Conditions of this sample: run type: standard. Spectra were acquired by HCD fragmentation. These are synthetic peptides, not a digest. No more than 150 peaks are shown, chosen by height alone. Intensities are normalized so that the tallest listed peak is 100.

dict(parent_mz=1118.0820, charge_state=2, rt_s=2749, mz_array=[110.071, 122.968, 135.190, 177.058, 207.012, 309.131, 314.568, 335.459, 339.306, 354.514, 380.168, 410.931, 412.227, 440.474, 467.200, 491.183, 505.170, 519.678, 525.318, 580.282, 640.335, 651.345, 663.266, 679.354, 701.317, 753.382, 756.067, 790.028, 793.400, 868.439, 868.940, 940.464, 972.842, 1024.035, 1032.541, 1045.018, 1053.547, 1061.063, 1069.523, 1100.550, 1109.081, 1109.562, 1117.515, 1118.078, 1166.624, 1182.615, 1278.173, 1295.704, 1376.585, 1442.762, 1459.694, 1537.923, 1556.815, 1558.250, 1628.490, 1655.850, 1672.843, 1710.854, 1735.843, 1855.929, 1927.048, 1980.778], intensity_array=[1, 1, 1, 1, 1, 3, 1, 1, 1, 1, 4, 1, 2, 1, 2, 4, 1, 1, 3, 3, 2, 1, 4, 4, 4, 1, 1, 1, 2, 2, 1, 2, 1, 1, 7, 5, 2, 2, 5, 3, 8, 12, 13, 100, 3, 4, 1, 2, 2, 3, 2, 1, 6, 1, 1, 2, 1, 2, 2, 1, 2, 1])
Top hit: NGHASLVNFLLSENVDLHQK (confidence 0.99)
Chemical formula: C98H155N29O31
Theoretical neutral mass: 2234.1444 Da
Precursor error: +2.3 ppm
Backbone bonds with an ion: 15 of 19
Measured neutral mass: 2234.149 Da
Order taken from the database: S12-V15, H18-Q19
Explained peaks: 110.071 = imm(H) | 309.131 = b3 | 380.168 = b4 | 412.227 = y3 | 467.200 = b5 | 525.318 = y4 | 580.282 = b6 | 640.335 = y5 | 679.354 = b7 | 793.400 = b8 | 940.464 = b9 | 1024.035 = y18-17^2 | 1032.541 = y18^2 | 1045.018 = b19^2 | 1053.547 = b10 | 1061.063 = y19^2 | 1069.523 = y9 | 1109.081 = precursor-18^2 | 1109.562 = precursor-17^2 | 1118.078 = precursor^2 | 1166.624 = b11 | 1182.615 = y10 | 1295.704 = y11 | 1442.762 = y12 | 1556.815 = y13 | 1655.850 = y14 | 1710.854 = b16 | 1927.048 = y17